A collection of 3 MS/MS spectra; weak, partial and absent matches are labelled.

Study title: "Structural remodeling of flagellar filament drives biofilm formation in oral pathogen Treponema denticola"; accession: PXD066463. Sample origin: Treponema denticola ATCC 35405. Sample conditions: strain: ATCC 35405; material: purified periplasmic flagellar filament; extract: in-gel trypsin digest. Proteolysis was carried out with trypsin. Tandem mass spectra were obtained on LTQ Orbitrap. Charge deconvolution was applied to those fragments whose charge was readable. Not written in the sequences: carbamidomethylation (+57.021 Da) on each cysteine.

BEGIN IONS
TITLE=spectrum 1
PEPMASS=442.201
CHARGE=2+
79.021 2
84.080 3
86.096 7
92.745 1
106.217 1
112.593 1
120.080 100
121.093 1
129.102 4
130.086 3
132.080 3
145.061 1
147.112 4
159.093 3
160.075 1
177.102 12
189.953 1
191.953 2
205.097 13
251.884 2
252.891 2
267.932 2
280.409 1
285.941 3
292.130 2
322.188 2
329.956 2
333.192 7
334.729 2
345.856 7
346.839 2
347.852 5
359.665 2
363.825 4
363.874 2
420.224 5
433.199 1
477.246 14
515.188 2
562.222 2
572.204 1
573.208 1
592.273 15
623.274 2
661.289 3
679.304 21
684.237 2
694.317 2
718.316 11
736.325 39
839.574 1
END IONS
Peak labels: 147.11: y1 +K, 333.19: y2 +W, 420.22: y3 +S, 477.25: y4 +G, 592.27: y5 +N[+0.9840], 679.30: y6 +S, 736.33: y7 +G, 205.10: b2 +FG, 292.13: b3 +S, 129.10: y1-H2O, 130.09: y1-NH3, 661.29: y6-H2O, 718.32: y7-H2O, 359.67: y7-H2O^2, 177.10: a2, 433.20: p-H2O^2, 145.06: int. GS, 84.08: imm(K-NH3), 120.08: imm(F), 159.09: imm(W)
Matches:
1. FGSN[+0.9840]GSWK, 99%

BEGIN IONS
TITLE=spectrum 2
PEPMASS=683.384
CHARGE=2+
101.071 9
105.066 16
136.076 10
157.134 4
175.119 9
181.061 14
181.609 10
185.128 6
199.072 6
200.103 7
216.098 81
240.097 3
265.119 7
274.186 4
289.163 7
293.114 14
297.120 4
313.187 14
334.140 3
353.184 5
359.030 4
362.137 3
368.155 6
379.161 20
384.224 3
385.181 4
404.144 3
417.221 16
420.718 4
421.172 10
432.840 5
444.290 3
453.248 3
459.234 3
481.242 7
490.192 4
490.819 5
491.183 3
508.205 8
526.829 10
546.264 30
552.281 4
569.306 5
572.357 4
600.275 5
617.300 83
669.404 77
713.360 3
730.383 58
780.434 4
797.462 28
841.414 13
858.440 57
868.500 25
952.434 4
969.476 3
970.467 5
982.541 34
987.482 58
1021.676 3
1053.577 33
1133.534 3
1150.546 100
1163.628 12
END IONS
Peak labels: 175.12: y1 +R, 274.19: y2 +V, 444.29: y4 +AV, 572.36: y5 +Q, 669.40: y6 +P, 797.46: y7 +Q, 868.50: y8 +A, 982.54: y9 +N, 1053.58: y10 +A, 185.13: b2 +LA, 313.19: b3 +Q, 384.22: b4 +A, 569.31: b6 +NA, 780.43: y7-NH3, 481.24: b5-NH3, 552.28: b6-NH3, 157.13: a2, 385.18: int. AQAN, 101.07: imm(Q)
Matches:
1. LAQANAQPQAVVR, 99%
Termini: one end was not made by the enzyme

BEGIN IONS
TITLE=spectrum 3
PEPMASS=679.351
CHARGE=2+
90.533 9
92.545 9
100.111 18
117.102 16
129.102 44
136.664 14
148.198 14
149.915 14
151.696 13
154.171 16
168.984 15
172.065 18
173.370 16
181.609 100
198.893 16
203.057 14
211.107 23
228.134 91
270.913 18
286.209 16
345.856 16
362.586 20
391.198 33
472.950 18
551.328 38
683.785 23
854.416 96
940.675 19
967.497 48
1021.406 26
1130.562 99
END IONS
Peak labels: 551.33: y5, 854.42: y8 +N[+0.9840]GM, 967.50: y9 +L, 1130.56: y10 +Y, 228.13: b2 +VQ, 391.20: b3 +Y, 129.10: y1-H2O, 211.11: b2-NH3
Matches:
1. VQYLN[+0.9840]GMPHAVK, 80%